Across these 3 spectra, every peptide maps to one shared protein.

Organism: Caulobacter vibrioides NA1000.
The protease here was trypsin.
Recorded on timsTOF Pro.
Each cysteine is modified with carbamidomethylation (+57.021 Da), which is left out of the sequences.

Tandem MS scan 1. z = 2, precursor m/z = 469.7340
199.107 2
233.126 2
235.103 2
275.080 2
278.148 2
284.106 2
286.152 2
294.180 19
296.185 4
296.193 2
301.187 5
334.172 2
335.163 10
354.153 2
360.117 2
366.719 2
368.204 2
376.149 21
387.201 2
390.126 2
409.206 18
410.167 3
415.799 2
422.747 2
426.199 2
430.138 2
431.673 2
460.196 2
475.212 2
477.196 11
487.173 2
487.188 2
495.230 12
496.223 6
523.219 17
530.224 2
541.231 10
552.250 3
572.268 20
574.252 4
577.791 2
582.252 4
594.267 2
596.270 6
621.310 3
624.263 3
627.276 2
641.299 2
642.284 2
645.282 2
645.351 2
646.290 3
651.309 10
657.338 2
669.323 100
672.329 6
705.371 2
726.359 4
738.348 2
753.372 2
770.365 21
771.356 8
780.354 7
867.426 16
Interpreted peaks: 294.180 [y2 +FK]; 409.206 [y3 +D]; 572.268 [y4 +Y]; 669.323 [y5 +P]; 335.163 [y5^2]; 770.365 [y6 +T]; 867.426 [y7 +P]; 645.282 [b6]; 651.309 [y5-H2O]; 627.276 [b6-H2O]; 199.107 [int PT]; 376.149 [int PYD]; 477.196 [int TPYD]; 523.219 [int PYDF]; 574.252 [int PTPYD]
Shortlist:
* APTPYDFK (very high)

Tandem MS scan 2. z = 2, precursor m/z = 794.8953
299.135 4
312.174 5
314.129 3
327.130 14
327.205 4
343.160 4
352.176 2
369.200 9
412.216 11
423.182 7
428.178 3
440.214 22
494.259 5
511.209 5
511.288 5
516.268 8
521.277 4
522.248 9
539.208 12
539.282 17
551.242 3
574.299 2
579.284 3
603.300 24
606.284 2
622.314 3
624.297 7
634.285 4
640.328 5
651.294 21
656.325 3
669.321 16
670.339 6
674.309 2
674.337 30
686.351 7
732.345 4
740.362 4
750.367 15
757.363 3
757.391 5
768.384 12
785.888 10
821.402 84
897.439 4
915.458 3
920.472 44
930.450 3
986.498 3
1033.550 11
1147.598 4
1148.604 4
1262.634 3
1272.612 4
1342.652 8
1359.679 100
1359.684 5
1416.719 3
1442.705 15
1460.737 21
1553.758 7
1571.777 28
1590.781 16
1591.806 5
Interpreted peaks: 312.174 [y2 +HR]; 369.200 [y3 +G]; 516.268 [y4 +F]; 603.300 [y5 +S]; 674.337 [y6 +A]; 821.402 [y7 +F]; 920.472 [y8 +V]; 1033.550 [y9 +L]; 1147.598 [y10 +N]; 574.299 [y10^2]; 1262.634 [y11 +D]; 1359.679 [y12 +P]; 1460.737 [y13 +T]; 669.321 [b7]; 768.384 [b8 +V]; 915.458 [b9 +F]; 986.498 [b10 +A]; 352.176 [y3-NH3]; 656.325 [y6-H2O]; 1342.652 [y12-NH3]; 1442.705 [y13-H2O]; 757.391 [y14-H2O^2]; 539.208 [b6-NH3]; 750.367 [b8-H2O]; 897.439 [b9-H2O]; 785.888 [precursor-H2O^2]; 327.130 [int PDN]; 327.205 [int NLV]; 343.160 [int DNL]; 428.178 [int TPDN]; 440.214 [int PDNL]; 539.282 [int PDNLV]; 686.351 [int PDNLVF]; 1148.604 [y10 iso1]
Shortlist:
* GATPDNLVFASFGHR (very high)

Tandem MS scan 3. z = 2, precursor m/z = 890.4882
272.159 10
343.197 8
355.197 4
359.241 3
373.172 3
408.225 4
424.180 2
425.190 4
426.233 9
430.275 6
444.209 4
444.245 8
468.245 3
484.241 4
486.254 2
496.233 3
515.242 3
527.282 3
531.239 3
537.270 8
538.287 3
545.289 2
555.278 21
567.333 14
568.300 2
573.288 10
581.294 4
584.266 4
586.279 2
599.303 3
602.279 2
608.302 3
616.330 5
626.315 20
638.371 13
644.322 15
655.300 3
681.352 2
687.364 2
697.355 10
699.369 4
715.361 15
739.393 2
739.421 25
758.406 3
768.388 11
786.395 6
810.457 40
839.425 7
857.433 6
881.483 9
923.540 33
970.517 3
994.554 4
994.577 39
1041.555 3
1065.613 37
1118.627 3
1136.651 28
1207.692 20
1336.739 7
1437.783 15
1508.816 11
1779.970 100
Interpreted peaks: 359.241 [y3 +LAR]; 430.275 [y4 +A]; 567.333 [y5 +H]; 638.371 [y6 +A]; 739.421 [y7 +T]; 810.457 [y8 +A]; 923.540 [y9 +L]; 994.577 [y10 +A]; 1065.613 [y11 +A]; 1136.651 [y12 +A]; 1207.692 [y13 +A]; 1336.739 [y14 +E]; 1437.783 [y15 +T]; 1508.816 [y16 +A]; 272.159 [b3 +SAL]; 343.197 [b4 +A]; 444.245 [b5 +T]; 573.288 [b6 +E]; 644.322 [b7 +A]; 715.361 [b8 +A]; 786.395 [b9 +A]; 857.433 [b10 +A]; 970.517 [b11 +L]; 1041.555 [b12 +A]; 426.233 [b5-H2O]; 555.278 [b6-H2O]; 626.315 [b7-H2O]; 697.355 [b8-H2O]; 768.388 [b9-H2O]; 839.425 [b10-H2O]; 545.289 [a6]; 616.330 [a7]; 687.364 [a8]; 758.406 [a9]; 881.483 [precursor-H2O^2]; 1779.970 [precursor]; 373.172 [int ATEA]
Shortlist:
* SALATEAAAALATAHALAR (very high)

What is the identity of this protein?
Vitamin B12-dependent ribonucleotide reductase (CCNA_01966, A0A0H3C970).

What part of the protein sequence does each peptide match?
SALATEAAAALATAHALAR (379-397), APTPYDFK (640-647), GATPDNLVFASFGHR (845-859).

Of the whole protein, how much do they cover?
Of the 907 residues in the protein, the peptides cover 42, or 5%.